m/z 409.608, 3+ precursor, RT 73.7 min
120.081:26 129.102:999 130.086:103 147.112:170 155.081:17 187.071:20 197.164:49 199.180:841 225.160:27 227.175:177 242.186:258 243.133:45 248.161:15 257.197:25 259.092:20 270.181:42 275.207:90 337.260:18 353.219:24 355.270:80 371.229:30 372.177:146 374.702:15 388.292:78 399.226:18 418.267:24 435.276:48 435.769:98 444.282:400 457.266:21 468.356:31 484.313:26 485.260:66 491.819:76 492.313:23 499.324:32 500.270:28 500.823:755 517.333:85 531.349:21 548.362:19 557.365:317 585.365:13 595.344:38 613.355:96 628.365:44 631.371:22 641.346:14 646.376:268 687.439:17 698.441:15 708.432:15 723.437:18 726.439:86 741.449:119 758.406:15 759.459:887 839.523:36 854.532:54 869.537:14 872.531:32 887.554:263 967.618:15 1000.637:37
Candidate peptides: {"LILKIEELKK": 0.99}
PTMs: none; Calculated monoisotopic mass: 1225.8010 Da; Matched intensity: 90%; Bonds covered: 9 of 9; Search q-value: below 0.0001; Stretches of unproven order: none
Fragment assignments: 129.102: y1-H2O+, 130.086: y1-NH3+, 147.112: y1+, 199.180: a2+, 227.175: b2+, 242.186: internal LK, 243.133: internal IE, 257.197: y2-H2O+, 259.092: internal EE, 275.207: y2+, 355.270: internal ILK, 371.229: y6-H2O++, 372.177: internal IEE, 388.292: y3+, 435.276: y7-H2O++, 435.769: y7-NH3++, 444.282: y7++, 468.356: b4+, 484.313: internal LKIE, 485.260: internal IEEL, 491.819: y8-H2O++, 492.313: y8-NH3++, 499.324: y4-H2O+, 500.270: internal KIEE, 500.823: y8++, 517.333: y4+, 548.362: y9-H2O++, 557.365: y9++, 628.365: y5-H2O+, 646.376: y5+, 741.449: y6-H2O+, 759.459: y6+, 839.523: b7+, 869.537: y7-H2O+, 887.554: y7+, 1000.637: y8+

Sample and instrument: Conditions of this sample: material: cell lysate; treatment: vehicle (DMSO); time: 4 h. Digestion enzyme: trypsin. Data acquired on Orbitrap Fusion.